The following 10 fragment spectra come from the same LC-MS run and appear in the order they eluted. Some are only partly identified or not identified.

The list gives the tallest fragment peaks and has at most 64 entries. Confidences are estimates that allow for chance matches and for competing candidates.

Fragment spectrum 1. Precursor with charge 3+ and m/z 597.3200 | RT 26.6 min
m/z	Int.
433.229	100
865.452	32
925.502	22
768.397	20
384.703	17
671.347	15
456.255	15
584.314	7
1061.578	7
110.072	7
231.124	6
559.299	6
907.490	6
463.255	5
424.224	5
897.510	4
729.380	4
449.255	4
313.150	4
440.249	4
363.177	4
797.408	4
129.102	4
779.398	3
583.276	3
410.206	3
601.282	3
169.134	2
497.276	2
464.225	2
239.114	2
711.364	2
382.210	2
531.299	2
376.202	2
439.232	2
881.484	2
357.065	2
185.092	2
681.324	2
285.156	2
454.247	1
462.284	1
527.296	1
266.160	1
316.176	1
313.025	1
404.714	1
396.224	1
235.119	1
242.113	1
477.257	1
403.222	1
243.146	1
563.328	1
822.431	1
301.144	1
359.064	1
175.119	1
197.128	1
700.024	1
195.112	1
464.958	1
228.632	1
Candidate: KHTPQHPVPPSGAPPSR [99%]
Modifications: none | Error: -0.1 ppm
Ions assigned:
110.07,H immonium
169.13,internal PV-CO
175.12,y1
185.09,internal PS
195.11,internal PP
197.13,internal PV
228.63,y4++
235.12,internal HP
239.11,internal HT
242.11,internal PSG
266.16,b2
313.15,internal PSGA
363.18,internal PQH
384.70,y8++
404.71,b7-H2O++
410.21,internal PPSGA
424.22,y9-H2O++
433.23,y9++
439.23,y4-NH3
454.25,b8-H2O++
456.26,y4
463.26,b8++
464.23,internal HTPQ
527.30,y5
559.30,internal PQHPV
584.31,y6
671.35,y7
711.36,b6-H2O
729.38,b6
768.40,y8
822.43,y16-H2O++
865.45,y9
897.51,a8
907.49,b8-H2O
925.50,b8
1061.58,y11

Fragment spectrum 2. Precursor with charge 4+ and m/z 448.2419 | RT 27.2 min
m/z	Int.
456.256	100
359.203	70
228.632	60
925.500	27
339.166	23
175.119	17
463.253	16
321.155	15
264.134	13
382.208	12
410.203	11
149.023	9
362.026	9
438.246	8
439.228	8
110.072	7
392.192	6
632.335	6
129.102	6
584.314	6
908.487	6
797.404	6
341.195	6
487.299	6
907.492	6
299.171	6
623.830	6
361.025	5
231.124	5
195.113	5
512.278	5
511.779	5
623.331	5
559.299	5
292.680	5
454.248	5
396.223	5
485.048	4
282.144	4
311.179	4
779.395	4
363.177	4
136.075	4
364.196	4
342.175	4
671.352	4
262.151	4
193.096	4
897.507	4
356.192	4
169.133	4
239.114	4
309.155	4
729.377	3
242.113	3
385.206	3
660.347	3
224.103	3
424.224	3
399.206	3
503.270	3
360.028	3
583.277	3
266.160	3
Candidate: KHTPQHPVPPSGAPPSR [99%]
Modifications: none | Error: +0.1 ppm
Ions assigned:
110.07,H immonium
175.12,y1
195.11,internal PP
224.10,internal PSG-H2O
228.63,y4++
239.11,internal HT
242.11,internal PSG
262.15,y2
264.13,internal PPS-H2O
266.16,b2
282.14,internal PPS
339.17,internal PPSG
341.20,y3-H2O
342.18,y3-NH3
359.20,y3
363.18,internal PQH
410.20,internal PPSGA
424.22,y9-H2O++
438.25,y4-H2O
439.23,y4-NH3
454.25,b8-H2O++
456.26,y4
463.25,b8++
503.27,b9-NH3++
511.78,b9++
512.28,b9++ 13C
559.30,internal PQHPV
584.31,y6
623.33,b12-H2O++
623.83,b12-H2O++ 13C
632.34,b12++
671.35,y7
729.38,b6
897.51,a8
907.49,b8-H2O
925.50,b8

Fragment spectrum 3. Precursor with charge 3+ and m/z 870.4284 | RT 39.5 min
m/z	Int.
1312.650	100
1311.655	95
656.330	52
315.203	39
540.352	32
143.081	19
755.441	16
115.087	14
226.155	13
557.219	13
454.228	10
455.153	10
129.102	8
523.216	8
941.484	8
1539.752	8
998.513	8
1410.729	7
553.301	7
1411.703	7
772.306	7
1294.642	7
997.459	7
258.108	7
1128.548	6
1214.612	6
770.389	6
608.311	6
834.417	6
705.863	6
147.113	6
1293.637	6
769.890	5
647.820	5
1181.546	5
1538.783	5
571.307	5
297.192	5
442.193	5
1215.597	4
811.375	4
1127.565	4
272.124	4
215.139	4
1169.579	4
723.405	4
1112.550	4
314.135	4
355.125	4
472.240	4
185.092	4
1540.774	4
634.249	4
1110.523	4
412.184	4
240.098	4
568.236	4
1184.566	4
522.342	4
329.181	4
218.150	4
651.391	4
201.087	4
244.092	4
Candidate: AAENGN(+0.98)GLTLEGAVPSEQDSQPKPAK [85%]; else AAEN(+0.98)GNGLTLEGAVPSEQDSQPKPAK [15%]
These differ only in where the modification sits.
Modifications: deamidation on N6 | Error: +0.7 ppm
Ions assigned, taking the likeliest candidate:
115.09,a2
129.10,y1-H2O
143.08,b2
147.11,y1
185.09,internal PS
201.09,internal AE
215.14,internal LT
218.15,y2
226.16,internal PK
240.10,internal EQ-H2O
244.09,internal EN
258.11,internal EQ
272.12,b3
297.19,y3-H2O
314.14,internal PSE
315.20,y3
442.19,internal PSEQ
540.35,y5
557.22,internal PSEQD
647.82,y12-NH3++
651.39,y6-NH3
656.33,y12++
705.86,y13++
755.44,y7
769.89,y15++
770.39,y15++ 13C
834.42,y16++
941.48,y18++
998.51,y9
1112.55,y22++
1127.57,y10
1169.58,y23++
1181.55,b13-H2O
1214.61,y11
1293.64,y12-H2O
1294.64,y12-NH3
1311.66,y12
1312.65,y12 13C
1410.73,y13
1538.78,y15

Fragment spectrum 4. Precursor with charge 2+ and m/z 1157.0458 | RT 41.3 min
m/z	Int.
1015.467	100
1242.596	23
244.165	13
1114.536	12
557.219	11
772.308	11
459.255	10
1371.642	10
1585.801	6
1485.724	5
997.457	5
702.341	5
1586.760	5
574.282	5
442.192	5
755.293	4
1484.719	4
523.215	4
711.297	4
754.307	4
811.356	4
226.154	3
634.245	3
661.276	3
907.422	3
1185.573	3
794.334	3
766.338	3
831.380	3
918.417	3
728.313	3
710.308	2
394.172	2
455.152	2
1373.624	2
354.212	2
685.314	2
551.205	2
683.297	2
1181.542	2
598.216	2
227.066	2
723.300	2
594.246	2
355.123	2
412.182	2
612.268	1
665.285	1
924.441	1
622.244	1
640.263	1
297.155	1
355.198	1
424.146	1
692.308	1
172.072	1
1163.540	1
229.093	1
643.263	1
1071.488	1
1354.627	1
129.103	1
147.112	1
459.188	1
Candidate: AAEN(+0.98)GNGLTLEGAVPSEQDSQPK [65%]; else AAENGN(+0.98)GLTLEGAVPSEQDSQPK [30%]
These differ only in where the modification sits.
Ions assigned, taking the likeliest candidate:
129.10,y1-H2O
147.11,y1
172.07,internal GN
226.15,y2-H2O
229.09,internal GNG
244.17,y2
354.21,y3-H2O
355.20,y3-NH3
442.19,internal PSEQ
459.26,y4
557.22,internal PSEQD
574.28,y5
598.22,b7-NH3
685.31,y6-NH3
702.34,y6
710.31,b8-H2O
711.30,b8-NH3
728.31,b8
811.36,b9-H2O
831.38,y7
918.42,y8
924.44,b10-H2O
997.46,y9-H2O
1015.47,y9
1071.49,b11
1114.54,y10
1181.54,b13-H2O
1185.57,y11
1242.60,y12
1371.64,y13
1484.72,y14
1485.72,y14 13C

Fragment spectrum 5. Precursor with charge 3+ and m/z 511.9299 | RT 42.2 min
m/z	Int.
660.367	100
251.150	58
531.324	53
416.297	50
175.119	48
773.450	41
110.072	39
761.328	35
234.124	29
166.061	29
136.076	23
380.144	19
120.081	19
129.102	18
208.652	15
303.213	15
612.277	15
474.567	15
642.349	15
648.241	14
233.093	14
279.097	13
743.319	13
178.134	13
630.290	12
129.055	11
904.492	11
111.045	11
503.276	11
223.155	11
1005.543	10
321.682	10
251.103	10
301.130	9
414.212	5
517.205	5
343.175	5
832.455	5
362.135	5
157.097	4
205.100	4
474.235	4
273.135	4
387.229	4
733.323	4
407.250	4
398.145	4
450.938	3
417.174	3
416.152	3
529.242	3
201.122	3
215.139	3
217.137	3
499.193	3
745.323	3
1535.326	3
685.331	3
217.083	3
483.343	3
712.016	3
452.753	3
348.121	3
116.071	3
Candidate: IHYDTMIEN(+0.98)LKR [99%]
Modifications: deamidation on N9 | Error: +1.4 ppm
Ions assigned:
110.07,H immonium
136.08,Y immonium
175.12,y1
205.10,internal TM-CO
208.65,y3++
217.08,internal DT
223.16,a2
233.09,internal TM
251.10,internal YD-CO
251.15,b2
273.14,internal HY-CO
279.10,internal YD
301.13,internal HY
303.21,y2
321.68,y5-H2O++
348.12,internal DTM
362.14,internal YDT-H2O
380.14,internal YDT
387.23,y6++
414.21,b3
416.30,y3
452.75,y7++
474.24,y11+++
503.28,y8++
517.21,internal HYDT
529.24,b4
531.32,y4
612.28,b5-H2O
630.29,b5
660.37,y5
743.32,b6-H2O
761.33,b6
773.45,y6
904.49,y7
1005.54,y8

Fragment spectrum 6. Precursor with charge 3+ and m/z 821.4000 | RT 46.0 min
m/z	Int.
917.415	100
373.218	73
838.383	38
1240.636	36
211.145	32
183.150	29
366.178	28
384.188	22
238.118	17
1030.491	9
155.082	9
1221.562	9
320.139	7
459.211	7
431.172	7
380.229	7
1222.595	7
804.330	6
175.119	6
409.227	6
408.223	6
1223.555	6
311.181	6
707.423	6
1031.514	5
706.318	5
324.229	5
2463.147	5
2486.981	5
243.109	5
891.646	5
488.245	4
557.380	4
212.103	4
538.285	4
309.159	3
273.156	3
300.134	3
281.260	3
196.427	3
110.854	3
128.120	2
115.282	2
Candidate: MGNQPPGGVPGTQPLLPNSMDPTR isolated at M+1 [55%]; else MGNQPPGGVPGTQ(+0.98)PLLPNSMDPTR [35%]
Ions assigned, taking the likeliest candidate:
155.08,internal PG
175.12,y1
183.15,internal PL-CO
211.15,internal PL
212.10,internal PN
243.11,internal NQ
324.23,internal PLL
373.22,y3
384.19,internal PGTQ
408.22,internal PPGGV
431.17,b4
459.21,y8++
488.25,y4
706.32,y6
838.38,b9
917.42,y8
1030.49,y9
1221.56,b13
1240.64,y11

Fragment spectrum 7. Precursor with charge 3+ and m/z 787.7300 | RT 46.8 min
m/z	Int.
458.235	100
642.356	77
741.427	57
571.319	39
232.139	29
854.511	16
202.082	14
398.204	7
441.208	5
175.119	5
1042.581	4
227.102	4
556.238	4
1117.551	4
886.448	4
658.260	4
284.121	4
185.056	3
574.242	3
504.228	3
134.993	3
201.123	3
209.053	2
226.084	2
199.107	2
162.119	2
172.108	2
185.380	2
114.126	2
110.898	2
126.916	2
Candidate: NSSDGLTSLNQSNSTLVALPEGR isolated at M+1 [90%]
Modifications: none
Ions assigned:
175.12,y1
185.06,b2-NH3
199.11,internal PE-CO
201.12,internal SL
202.08,b2
227.10,internal PE
232.14,y2
284.12,internal PEG
441.21,y4-NH3
458.24,y4
556.24,b6-H2O
571.32,y5
574.24,b6
642.36,y6
658.26,b7-NH3
741.43,y7
854.51,y8
1042.58,y10

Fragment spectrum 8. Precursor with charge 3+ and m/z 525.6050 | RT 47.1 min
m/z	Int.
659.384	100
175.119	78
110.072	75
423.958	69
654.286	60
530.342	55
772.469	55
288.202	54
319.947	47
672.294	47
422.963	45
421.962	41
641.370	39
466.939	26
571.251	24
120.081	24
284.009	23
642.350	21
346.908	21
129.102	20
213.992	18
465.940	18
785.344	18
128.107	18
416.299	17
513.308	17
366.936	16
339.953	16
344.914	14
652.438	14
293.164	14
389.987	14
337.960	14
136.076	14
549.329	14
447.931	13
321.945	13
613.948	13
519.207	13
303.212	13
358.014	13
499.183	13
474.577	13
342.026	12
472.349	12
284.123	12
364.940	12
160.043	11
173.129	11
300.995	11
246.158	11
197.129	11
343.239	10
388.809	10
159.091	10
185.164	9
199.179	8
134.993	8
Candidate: (+42.01)-IHYDTMIENLKR [99%]
Modifications: acetylation on the N-terminus | Error: +0.6 ppm
Ions assigned:
110.07,H immonium
128.11,a1
136.08,Y immonium
175.12,y1
293.16,b2
303.21,y2
416.30,y3
530.34,y4
571.25,b4
641.37,y5-H2O
654.29,b5-H2O
659.38,y5
672.29,b5
772.47,y6

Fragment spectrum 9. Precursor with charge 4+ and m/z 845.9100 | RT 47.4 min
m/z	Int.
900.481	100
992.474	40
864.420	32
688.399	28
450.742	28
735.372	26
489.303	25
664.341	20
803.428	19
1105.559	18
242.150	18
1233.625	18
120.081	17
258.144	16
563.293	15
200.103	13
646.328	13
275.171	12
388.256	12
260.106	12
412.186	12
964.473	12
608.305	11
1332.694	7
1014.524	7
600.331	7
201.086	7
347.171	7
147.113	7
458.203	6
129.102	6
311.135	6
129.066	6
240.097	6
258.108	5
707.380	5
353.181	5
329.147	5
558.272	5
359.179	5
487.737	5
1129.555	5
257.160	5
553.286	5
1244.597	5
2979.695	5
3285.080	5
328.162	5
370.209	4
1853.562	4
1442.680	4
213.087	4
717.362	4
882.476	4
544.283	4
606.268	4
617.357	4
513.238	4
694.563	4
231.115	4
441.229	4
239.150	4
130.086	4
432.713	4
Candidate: ARTSFTAEQLQVMQAQFAQDN(+0.98)NPDAQTLQK [40%]; else ARTSFTAEQLQVMQ(+0.98)AQFAQDNNPDAQTLQK [25%]; else ARTSFTAEQLQVMQAQ(+0.98)FAQDNNPDAQTLQK [20%]
These differ only in where the modification sits.
Ions assigned, taking the likeliest candidate:
120.08,F immonium
129.10,y1-H2O
130.09,y1-NH3
147.11,y1
200.10,b4-NH3++
201.09,internal AE
213.09,internal PD
231.12,internal VM
240.10,internal EQ-H2O
242.15,internal QL
257.16,y2-H2O
258.11,internal EQ
258.14,y2-NH3
260.11,internal MQ
275.17,y2
311.14,internal AEQ-H2O
328.16,internal QAQ
329.15,internal AEQ
347.17,internal AQF
370.21,internal QLQ
388.26,y3
432.71,b8++
450.74,y8++
487.74,b9-H2O++
489.30,y4
544.28,b10-H2O++
553.29,b10++
563.29,b5
600.33,y5-NH3
608.31,b11-H2O++
617.36,y5
646.33,b6-H2O
664.34,b6
688.40,y6
707.38,a7
717.36,b7-H2O
735.37,b7
803.43,y7
864.42,b8
882.48,y8-H2O
900.48,y8
992.47,b9
1014.52,y9
1105.56,b10
1129.56,y10
1233.63,b11
1332.69,b12

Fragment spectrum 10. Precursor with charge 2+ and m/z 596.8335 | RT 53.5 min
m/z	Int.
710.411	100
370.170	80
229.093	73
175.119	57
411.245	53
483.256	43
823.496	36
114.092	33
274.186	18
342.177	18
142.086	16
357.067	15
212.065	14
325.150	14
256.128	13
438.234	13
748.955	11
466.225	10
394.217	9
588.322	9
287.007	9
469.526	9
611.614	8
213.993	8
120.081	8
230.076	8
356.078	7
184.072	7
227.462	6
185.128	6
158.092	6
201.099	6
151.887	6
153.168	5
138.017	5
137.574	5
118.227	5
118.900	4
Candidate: (+42.01)-VNNLIWHVR [99%]
Modifications: acetylation on the N-terminus | Error: +1.0 ppm
Ions assigned:
114.09,a1
142.09,b1
158.09,y1-NH3
175.12,y1
201.10,internal NN-CO
229.09,internal NN
256.13,b2
274.19,y2
342.18,a3
370.17,b3
394.22,y3-NH3
411.25,y3
466.23,b4-NH3
483.26,b4
588.32,precursor-NH3++
710.41,y5
823.50,y6

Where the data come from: Biological source: Homo sapiens. Proteins were subjected to digestion with trypsin. Fragmented by HCD.